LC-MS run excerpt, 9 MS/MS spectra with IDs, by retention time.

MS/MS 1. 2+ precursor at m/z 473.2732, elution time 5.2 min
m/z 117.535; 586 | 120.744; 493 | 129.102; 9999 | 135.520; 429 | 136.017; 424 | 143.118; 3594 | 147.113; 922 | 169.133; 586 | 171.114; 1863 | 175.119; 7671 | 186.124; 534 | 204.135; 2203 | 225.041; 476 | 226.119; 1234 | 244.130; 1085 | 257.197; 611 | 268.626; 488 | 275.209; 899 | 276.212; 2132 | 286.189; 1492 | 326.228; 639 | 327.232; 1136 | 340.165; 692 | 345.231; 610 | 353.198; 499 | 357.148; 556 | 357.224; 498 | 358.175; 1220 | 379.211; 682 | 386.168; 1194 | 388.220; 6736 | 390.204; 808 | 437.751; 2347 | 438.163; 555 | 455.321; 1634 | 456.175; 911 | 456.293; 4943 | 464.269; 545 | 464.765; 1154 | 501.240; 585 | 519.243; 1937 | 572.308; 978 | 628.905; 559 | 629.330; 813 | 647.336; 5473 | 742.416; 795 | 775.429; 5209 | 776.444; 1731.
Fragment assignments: 147.11 y1 +K, 204.14 y2 +G, 390.20 y4 +GE, 519.24 y5 +E, 647.34 y6 +K, 775.43 y7 +K, 388.22 y7(2+), 437.75 y8(2+) +V, 171.11 b2 +AV, 742.42 b7, 129.10 y1-18, 186.12 y2-18, 501.24 y5-18, 629.33 y6-18, 379.21 y7-18(2+), 143.12 a2, 464.27 p-18(2+), 464.77 p-17(2+), 257.20 internal-KK
Peptide candidates:
- AVKKEGEGK, 99%
Chemical formula: C40H72N12O14; Precursor error: +2.9 ppm; Share of listed intensity explained: 56%; From protein: Metal dependent phosphohydrolase (Amuc_0264, B2UMF8)

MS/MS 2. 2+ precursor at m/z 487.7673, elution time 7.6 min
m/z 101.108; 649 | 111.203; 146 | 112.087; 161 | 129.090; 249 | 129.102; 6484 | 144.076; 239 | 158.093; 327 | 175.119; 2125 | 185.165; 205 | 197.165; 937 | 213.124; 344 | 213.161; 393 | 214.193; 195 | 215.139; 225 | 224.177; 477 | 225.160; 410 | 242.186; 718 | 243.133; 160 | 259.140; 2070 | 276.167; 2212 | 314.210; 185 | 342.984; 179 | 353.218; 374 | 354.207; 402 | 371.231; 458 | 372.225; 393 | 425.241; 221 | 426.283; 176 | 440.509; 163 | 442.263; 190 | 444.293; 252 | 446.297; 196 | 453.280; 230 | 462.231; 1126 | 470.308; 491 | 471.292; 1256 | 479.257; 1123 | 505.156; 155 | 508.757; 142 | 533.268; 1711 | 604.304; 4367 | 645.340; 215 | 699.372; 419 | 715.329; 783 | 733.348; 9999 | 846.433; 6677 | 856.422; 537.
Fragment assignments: 175.12 y1 +R, 276.17 y2 +T, 462.23 y4 +GE, 533.27 y5 +A, 604.30 y6 +A, 733.35 y7 +E, 846.43 y8 +L, 242.19 b2 +KL, 371.23 b3 +E, 442.26 b4 +A, 699.37 b7 +AGE, 158.09 y1-17, 259.14 y2-17, 224.18 b2-18, 225.16 b2-17, 353.22 b3-18, 354.21 b3-17, 425.24 b4-17, 213.12 b4-17(2+), 101.11 a1, 214.19 a2, 479.26 p-17(2+), 215.14 internal-LE-28, 243.13 internal-LE, 112.09 R-17 immonium
Peptide candidates:
- KLEAAGETR, 99%
Chemical formula: C40H71N13O15; Precursor error: +0.8 ppm; Share of listed intensity explained: 73%; From protein: Thioredoxin domain (Amuc_1841, B2UN47)

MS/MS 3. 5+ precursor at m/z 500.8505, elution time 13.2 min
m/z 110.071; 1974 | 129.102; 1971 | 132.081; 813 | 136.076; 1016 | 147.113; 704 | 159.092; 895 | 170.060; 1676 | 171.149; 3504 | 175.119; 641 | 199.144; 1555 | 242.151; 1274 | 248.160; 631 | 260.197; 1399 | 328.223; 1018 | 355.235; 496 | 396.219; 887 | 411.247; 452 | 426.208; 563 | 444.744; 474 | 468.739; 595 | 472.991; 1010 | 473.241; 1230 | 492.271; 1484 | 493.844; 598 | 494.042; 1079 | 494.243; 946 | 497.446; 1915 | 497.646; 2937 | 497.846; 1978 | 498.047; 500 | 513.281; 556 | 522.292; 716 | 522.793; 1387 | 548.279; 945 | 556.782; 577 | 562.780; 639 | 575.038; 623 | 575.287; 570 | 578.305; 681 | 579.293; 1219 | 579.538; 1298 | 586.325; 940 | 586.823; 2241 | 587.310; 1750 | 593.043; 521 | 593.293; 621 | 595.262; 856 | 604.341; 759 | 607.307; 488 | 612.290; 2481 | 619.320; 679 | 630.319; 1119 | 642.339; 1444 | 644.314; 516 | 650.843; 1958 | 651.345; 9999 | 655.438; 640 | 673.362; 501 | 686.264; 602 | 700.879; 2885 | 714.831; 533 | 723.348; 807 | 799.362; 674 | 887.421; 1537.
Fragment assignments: 147.11 y1 +K, 248.16 y2 +T, 548.28 y4 +YH, 619.32 y5 +A, 556.78 y10(2+), 607.31 y11(2+) +T, 630.32 y16(3+), 612.29 b5, 562.78 b9(2+), 644.31 b10(2+) +Y, 723.35 b12(2+) +TG, 129.10 y1-18, 595.26 b5-17, 714.83 b12-17(2+), 497.45 p-17(5+), 426.21 internal-GRPD, 110.07 H immonium, 136.08 Y immonium, 159.09 W immonium, 497.65 p-17(5+) isotope, 497.85 p-17(5+) 2nd isotope, 498.05 p-17(5+) 3rd isotope
Peptide candidates:
- WGRPDLRENYTGHGNKAYHTK, 90%
Chemical formula: C110H162N36O32; Precursor error: +0.2 ppm; Share of listed intensity explained: 31%; From protein: Vitamin B12-dependent ribonucleotide reductase (Amuc_1970, B2UNR7)

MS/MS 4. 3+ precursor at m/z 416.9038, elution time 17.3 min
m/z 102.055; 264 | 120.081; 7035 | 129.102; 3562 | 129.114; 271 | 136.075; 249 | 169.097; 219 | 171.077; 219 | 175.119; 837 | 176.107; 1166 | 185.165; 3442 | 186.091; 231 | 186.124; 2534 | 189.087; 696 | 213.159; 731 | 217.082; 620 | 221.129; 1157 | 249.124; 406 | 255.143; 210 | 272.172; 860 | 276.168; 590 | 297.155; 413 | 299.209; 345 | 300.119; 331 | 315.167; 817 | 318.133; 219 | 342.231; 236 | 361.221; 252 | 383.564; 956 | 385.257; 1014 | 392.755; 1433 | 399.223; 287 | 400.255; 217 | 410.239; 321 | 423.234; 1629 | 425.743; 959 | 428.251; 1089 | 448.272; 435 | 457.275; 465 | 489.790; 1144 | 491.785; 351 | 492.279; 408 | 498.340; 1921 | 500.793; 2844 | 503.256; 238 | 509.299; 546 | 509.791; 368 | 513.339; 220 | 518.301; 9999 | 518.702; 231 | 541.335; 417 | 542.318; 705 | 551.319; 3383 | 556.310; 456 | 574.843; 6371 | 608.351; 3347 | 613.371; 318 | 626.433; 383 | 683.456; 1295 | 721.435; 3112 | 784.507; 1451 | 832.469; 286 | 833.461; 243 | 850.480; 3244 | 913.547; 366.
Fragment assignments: 175.12 y1 +R, 272.17 y2 +P, 385.26 y3 +L, 498.34 y4 +I, 626.43 y5 +K, 683.46 y6 +G, 342.23 y6(2+), 784.51 y7 +T, 392.76 y7(2+), 913.55 y8 +E, 457.28 y8(2+), 500.79 y9(2+) +S, 551.32 y10(2+) +T, 249.12 b2 +FT, 255.14 y2-17, 448.27 y8-18(2+), 491.79 y9-18(2+), 492.28 y9-17(2+), 542.32 y10-18(2+), 221.13 a2, 299.21 internal-GKI, 400.26 internal-TGKI, 102.06 E immonium, 120.08 F immonium, 129.11 R immonium
Peptide candidates:
- FTSETGKILPR, 99%
Chemical formula: C56H93N15O17; Precursor error: +1.7 ppm; Share of listed intensity explained: 35%; From protein: Small ribosomal subunit protein bS18 (Amuc_0094, B2ULP5)
Another precursor seems to contribute: VLGKELGKFTR, 3+, precursor 416.59. Ions: 213.16 b2, 276.17 y2, 423.23 y3, 608.35 y5, 721.44 y6, 850.48 y7

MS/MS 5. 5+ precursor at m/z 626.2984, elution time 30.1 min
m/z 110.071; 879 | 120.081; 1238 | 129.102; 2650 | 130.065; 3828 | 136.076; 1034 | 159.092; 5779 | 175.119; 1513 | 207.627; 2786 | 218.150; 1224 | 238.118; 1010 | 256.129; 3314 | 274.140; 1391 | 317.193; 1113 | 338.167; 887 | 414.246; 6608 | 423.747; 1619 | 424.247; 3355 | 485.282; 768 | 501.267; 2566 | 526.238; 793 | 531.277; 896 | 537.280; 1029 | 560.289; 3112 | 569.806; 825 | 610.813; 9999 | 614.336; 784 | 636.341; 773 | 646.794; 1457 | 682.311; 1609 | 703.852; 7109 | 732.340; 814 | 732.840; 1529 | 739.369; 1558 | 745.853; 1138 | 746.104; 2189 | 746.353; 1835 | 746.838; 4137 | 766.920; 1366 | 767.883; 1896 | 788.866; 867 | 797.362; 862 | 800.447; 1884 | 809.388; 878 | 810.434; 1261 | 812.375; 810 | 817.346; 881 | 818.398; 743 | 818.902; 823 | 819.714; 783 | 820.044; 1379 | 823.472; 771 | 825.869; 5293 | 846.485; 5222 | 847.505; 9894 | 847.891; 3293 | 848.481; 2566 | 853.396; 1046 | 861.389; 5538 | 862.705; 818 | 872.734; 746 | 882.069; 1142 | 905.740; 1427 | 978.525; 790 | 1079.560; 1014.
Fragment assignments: 175.12 y1 +R, 317.19 y3 +AA, 414.25 y4 +P, 207.63 y4(2+), 485.28 y5 +A, 560.29 y9(2+), 610.81 y10(2+) +T, 703.85 y11(2+) +W, 739.37 y12(2+) +A, 767.88 y13(2+) +G, 818.40 y14(2+) +T, 646.79 b10(2+), 682.31 b11(2+) +A, 746.84 b12(2+) +E, 797.36 b13(2+) +T, 825.87 b14(2+) +G, 861.39 b15(2+) +A, 819.71 b20(3+), 817.35 b14-17(2+), 120.08 F immonium, 136.08 Y immonium, 159.09 W immonium, 818.90 y14(2+) isotope, 820.04 b20(3+) isotope
Peptide candidates:
- GYRYYGFNRDAETGAWTYREWAPAAR, 99%
Chemical formula: C143H195N41O40; Precursor error: +2.3 ppm; Share of listed intensity explained: 49%; From protein: 1,4-alpha-glucan branching enzyme (Amuc_1751, B2UML3)

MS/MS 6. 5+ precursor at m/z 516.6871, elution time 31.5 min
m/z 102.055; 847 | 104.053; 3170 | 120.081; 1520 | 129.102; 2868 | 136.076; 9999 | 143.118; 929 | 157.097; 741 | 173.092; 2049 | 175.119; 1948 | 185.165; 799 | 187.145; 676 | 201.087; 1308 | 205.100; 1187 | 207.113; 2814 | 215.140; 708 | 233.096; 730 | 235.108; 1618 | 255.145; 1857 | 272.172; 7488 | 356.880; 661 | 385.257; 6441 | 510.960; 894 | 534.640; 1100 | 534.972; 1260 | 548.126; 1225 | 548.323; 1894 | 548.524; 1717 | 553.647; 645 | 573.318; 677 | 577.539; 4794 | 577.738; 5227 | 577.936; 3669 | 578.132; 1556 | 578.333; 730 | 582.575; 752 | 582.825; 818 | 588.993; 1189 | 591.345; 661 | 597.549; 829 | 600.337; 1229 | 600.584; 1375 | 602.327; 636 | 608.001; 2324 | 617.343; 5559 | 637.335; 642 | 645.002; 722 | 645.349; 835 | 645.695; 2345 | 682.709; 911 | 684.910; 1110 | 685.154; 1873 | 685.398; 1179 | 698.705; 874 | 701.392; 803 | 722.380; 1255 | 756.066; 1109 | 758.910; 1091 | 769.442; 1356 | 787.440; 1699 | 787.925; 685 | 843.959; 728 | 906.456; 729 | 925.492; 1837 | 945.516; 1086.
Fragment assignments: 175.12 y1 +R, 272.17 y2 +P, 385.26 y3 +L, 617.34 y5 +TM, 235.11 b2 +YA, 945.52 b8, 701.39 b12(2+), 758.91 b13(2+) +D, 925.49 b16(2+) +YIG, 255.15 y2-17, 769.44 y7-18, 645.35 y11-17(2+), 207.11 a2, 173.09 internal-AE-28, 187.15 internal-LT-28, 201.09 internal-AE, 205.10 internal-TM-28, 215.14 internal-LT, 233.10 internal-TM, 102.06 E immonium, 104.05 M immonium, 136.08 Y immonium
Peptide candidates:
- YAELRAQLKAEKDYIGLTMLPR, 90%
Chemical formula: C116H191N31O33S; Precursor error: +1.9 ppm; Share of listed intensity explained: 49%; From protein: Small ribosomal subunit protein uS14 (rpsN, B2UP25)

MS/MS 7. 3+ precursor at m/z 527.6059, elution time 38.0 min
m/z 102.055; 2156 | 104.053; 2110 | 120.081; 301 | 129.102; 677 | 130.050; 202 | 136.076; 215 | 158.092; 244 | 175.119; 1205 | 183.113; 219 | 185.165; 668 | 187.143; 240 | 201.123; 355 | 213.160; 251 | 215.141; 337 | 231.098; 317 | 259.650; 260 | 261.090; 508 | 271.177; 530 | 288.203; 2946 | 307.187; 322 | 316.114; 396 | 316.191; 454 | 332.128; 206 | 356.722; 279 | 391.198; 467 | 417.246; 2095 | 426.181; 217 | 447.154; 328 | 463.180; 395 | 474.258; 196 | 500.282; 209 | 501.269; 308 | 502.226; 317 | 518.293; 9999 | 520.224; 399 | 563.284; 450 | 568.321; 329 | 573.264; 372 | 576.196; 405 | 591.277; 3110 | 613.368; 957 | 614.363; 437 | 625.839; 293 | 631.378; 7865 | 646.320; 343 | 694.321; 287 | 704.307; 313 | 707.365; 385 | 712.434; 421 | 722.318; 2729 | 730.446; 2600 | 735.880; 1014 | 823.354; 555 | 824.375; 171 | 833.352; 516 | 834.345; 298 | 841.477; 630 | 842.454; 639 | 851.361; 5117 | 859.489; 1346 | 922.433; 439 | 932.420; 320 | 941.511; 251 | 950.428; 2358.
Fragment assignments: 175.12 y1 +R, 288.20 y2 +L, 417.25 y3 +E, 518.29 y4 +T, 259.65 y4(2+), 631.38 y5 +L, 316.19 y5(2+), 730.45 y6 +V, 859.49 y7 +E, 391.20 b3 +KFD, 591.28 b5 +EA, 722.32 b6 +M, 851.36 b7 +E, 426.18 b7(2+), 950.43 b8 +V, 158.09 y1-17, 271.18 y2-17, 500.28 y4-18, 501.27 y4-17, 613.37 y5-18, 307.19 y5-18(2+), 712.43 y6-18, 356.72 y6-18(2+), 841.48 y7-18, 842.45 y7-17, 502.23 b4-18, 573.26 b5-18, 704.31 b6-18, 833.35 b7-18, 932.42 b8-18, 563.28 a5, 694.32 a6, 922.43 a8, 185.17 internal-VL-28, 187.14 internal-LT-28, 213.16 internal-VL, 215.14 internal-LT, 231.10 internal-TE, 261.09 internal-ME, 316.11 internal-DEA, 332.13 internal-EAM, 447.15 internal-DEAM, 463.18 internal-FDEA, 102.06 E immonium, 104.05 M immonium, 120.08 F immonium
Peptide candidates:
- KFDEAMEVLTELR, 99%
Chemical formula: C69H113N17O23S; Precursor error: +2.7 ppm; Share of listed intensity explained: 90%; From protein: Uncharacterized protein (Amuc_1473, B2UL22)

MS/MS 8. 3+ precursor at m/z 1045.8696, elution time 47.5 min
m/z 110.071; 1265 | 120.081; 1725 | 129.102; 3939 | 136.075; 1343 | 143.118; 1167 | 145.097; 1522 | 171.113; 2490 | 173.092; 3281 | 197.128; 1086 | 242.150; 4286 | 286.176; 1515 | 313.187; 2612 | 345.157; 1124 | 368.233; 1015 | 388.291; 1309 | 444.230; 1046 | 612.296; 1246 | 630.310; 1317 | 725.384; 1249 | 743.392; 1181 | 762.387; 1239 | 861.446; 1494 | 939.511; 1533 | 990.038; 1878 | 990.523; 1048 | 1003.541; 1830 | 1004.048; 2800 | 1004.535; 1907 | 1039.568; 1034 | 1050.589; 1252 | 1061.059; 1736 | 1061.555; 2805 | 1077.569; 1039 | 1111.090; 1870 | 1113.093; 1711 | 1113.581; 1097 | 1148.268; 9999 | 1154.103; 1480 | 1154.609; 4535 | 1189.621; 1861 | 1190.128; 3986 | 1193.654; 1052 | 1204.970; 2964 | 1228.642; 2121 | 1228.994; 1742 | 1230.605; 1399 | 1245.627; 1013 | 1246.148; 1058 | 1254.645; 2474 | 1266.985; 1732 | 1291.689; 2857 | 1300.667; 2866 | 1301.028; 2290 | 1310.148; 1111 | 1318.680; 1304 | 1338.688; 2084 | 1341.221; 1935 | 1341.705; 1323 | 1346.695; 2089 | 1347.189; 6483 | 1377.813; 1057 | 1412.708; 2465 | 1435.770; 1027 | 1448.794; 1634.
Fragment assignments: 388.29 y3 +KLK, 1003.54 y19(2+), 1061.06 y20(2+) +D, 1154.10 y22(2+) +SV, 1189.62 y23(2+) +A, 1346.70 y26(2+) +GQE, 171.11 b2 +VA, 242.15 b3 +A, 313.19 b4 +A, 444.23 b5 +M, 129.10 y1-18, 1245.63 y24-17(2+), 143.12 a2, 345.16 internal-AAAM, 120.08 F immonium, 1004.05 y19(2+) isotope, 1061.56 y20(2+) isotope, 1190.13 y23(2+) isotope, 1347.19 y26(2+) isotope
Peptide candidates:
- VAAAMGQEASVDGFLNGLNSLKEACGVDKLK, 90%
Chemical formula: C134H223N37O45S2; Precursor error: +4.1 ppm; Share of listed intensity explained: 35%; From protein: Iron-containing alcohol dehydrogenase (Amuc_1911, B2UNK9)

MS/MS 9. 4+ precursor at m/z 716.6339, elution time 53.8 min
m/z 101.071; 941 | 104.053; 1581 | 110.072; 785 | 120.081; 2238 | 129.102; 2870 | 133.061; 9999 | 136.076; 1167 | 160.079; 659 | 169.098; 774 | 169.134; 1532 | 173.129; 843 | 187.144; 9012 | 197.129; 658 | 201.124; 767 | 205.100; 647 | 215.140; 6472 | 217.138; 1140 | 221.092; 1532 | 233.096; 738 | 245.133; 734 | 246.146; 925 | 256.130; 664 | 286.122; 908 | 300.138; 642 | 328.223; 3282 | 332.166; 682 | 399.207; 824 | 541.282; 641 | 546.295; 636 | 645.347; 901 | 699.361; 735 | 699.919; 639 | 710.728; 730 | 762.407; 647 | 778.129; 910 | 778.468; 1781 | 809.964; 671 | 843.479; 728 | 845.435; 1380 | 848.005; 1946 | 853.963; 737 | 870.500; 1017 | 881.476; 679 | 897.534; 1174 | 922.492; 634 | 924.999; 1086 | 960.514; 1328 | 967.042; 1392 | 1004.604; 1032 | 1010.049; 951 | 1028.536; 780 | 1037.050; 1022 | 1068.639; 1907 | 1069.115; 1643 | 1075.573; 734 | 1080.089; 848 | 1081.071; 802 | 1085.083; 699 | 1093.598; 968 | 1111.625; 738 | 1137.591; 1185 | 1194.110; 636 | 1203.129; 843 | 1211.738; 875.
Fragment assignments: 133.06 y1 +N, 246.15 y2 +L, 853.96 y16(2+), 925.00 y18(2+) +AA, 960.51 y19(2+) +A, 1010.05 y20(2+) +V, 1075.57 y21(2+) +M, 1203.13 y24(2+) +SPA, 215.14 b2 +TL, 328.22 b3 +L, 546.30 b5 +MS, 845.44 b8 +PAM, 762.41 b23(3+), 1194.11 y24-18(2+), 197.13 b2-18, 187.14 a2, 169.10 internal-PA, 173.13 internal-SL-28, 201.12 internal-SL, 217.14 internal-LM-28, 245.13 internal-LM, 256.13 internal-SPA, 300.14 internal-PAM, 332.17 internal-LMS, 399.21 internal-PAMV, 541.28 internal-PAMVAA, 104.05 M immonium, 120.08 F immonium
Peptide candidates:
- TLLMSPAMVAAAALTGKVSDAREVFSLN, 90%
Chemical formula: C125H211N33O39S2; Precursor error: +2.8 ppm; Share of listed intensity explained: 57%; From protein: 3-isopropylmalate dehydratase large subunit (leuC, B2UPW8)

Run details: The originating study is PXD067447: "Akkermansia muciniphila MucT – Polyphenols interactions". Derived from Akkermansia muciniphila ATCC BAA-835. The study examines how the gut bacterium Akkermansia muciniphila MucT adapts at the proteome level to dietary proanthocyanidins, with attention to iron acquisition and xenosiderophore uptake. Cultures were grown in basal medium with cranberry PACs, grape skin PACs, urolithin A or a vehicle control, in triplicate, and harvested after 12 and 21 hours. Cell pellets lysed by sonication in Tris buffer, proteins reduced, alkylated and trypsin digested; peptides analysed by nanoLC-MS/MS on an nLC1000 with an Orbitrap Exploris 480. The sample: strain: MucT (ATCC BAA-835); material: cells; medium: basal medium; treatment: vehicle control; time: 21 h. Enzyme: trypsin. Tandem mass spectra were obtained on Orbitrap Exploris 480 by means of HCD fragmentation.